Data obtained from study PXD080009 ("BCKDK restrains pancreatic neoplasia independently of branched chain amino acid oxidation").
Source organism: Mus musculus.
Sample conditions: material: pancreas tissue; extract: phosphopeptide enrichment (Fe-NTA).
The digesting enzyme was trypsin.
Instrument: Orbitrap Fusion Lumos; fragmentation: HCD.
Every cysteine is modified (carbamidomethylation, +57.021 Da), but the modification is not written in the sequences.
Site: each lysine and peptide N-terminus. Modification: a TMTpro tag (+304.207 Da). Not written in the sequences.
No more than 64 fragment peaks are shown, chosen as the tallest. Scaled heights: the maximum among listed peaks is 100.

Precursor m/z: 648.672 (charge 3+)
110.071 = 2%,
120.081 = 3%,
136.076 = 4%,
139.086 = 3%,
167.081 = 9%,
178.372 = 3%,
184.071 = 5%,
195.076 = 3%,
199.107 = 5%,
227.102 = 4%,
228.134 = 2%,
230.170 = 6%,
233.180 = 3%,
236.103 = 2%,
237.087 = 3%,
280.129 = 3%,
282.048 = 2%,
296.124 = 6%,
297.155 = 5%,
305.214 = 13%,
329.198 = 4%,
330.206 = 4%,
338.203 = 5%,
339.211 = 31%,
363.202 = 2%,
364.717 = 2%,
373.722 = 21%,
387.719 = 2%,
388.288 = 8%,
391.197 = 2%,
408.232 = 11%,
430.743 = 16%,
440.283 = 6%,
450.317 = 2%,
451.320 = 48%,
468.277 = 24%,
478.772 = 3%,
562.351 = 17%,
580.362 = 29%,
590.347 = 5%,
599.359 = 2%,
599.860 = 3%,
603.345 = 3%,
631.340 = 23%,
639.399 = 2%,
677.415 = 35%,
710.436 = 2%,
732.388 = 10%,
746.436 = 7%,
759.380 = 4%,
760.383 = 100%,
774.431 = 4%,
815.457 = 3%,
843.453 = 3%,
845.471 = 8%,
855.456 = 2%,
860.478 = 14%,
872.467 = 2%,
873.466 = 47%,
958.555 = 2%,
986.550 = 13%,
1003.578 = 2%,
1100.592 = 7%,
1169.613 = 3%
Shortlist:
1. YYEILNS[Phospho]PEK (0.99)
Theoretical neutral mass: 1942.9938 Da | Intensity explained: 80% | Cleavages seen: 9 of 9 | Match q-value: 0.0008 | Order taken from the database: none
Marked peaks:
136.076,immonium Y
199.107,PE-28 internal
227.102,PE internal
228.134,LN internal
282.048,NS[Phospho] internal
305.214,tag ion
330.206,y3-18(2+)
339.211,y3(2+)
373.722,y4-98(2+)
430.743,y5-98(2+)
440.283,a1
451.320,y1
468.277,b1
562.351,y2-18
580.362,y2
603.345,a2
631.340,b2
677.415,y3
732.388,a3
746.436,y4-98
760.383,b3
845.471,a4
855.456,b4-18
860.478,y5-98
873.466,b4
958.555,a5
986.550,b5
1100.592,b6
1169.613,b7-98